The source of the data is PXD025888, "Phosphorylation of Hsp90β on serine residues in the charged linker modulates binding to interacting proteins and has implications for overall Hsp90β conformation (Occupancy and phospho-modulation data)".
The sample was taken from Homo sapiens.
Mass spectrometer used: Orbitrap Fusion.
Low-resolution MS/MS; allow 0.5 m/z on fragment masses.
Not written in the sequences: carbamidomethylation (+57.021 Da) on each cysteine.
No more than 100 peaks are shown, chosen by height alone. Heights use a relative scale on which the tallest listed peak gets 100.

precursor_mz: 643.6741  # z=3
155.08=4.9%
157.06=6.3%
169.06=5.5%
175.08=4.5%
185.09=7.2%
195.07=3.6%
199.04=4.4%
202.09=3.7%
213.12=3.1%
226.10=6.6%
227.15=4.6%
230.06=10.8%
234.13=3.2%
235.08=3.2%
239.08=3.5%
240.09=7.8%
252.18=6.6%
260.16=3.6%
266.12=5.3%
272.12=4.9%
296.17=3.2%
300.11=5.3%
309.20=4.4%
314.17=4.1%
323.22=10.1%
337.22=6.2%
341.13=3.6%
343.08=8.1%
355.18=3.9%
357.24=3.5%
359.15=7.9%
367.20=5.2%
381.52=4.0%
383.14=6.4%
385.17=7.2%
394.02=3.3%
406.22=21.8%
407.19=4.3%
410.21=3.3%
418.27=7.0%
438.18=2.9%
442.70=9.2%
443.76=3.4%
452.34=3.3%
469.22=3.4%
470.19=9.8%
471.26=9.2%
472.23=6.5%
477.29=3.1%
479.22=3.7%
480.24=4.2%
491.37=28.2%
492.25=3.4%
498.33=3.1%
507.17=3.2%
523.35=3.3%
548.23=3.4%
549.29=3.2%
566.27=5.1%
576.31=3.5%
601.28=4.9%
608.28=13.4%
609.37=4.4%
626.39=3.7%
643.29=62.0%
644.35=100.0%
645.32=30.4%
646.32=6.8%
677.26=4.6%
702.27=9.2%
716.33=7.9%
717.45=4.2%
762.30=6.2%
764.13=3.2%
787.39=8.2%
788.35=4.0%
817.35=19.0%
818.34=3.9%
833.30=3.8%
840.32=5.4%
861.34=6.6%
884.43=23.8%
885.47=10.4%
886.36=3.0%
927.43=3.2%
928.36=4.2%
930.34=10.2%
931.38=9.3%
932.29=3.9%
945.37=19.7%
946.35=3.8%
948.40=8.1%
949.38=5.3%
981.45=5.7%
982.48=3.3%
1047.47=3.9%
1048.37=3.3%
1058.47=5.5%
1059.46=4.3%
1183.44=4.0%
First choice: GSTHPQPGVSPPAAPAAPGPK[Label:13C(6)15N(2)]
Estimated probability: 0.99
PTMs: a heavy SILAC label on K21; Monoisotopic mass: 1927.9996 Da; Precursor error: +0.5 ppm; Bond coverage: 15 of 20; Order not shown by the fragments: G1-H4, P7-V9
Peaks accounted for: y1 (155.08) | y2-H2O (234.13) | y2 (252.18) | y3 (309.20) | y7(2+) (323.22) | b4 (383.14) | y4 (406.22) | y4 M+1 (407.19) | y10(2+) (442.70) | y5 (477.29) | b5 (480.24) | y11(2+) (491.37) | b11(2+) (523.35) | y6 (548.23) | b6 (608.28) | b6 M+1 (609.37) | a7 (677.26) | y8 (716.33) | y8 M+1 (717.45) | y9 (787.39) | y9 M+1 (788.35) | b9 (861.34) | y10 (884.43) | y10 M+1 (885.47) | b10 (948.40) | b10 M+1 (949.38) | y11 (981.45) | y11 M+1 (982.48)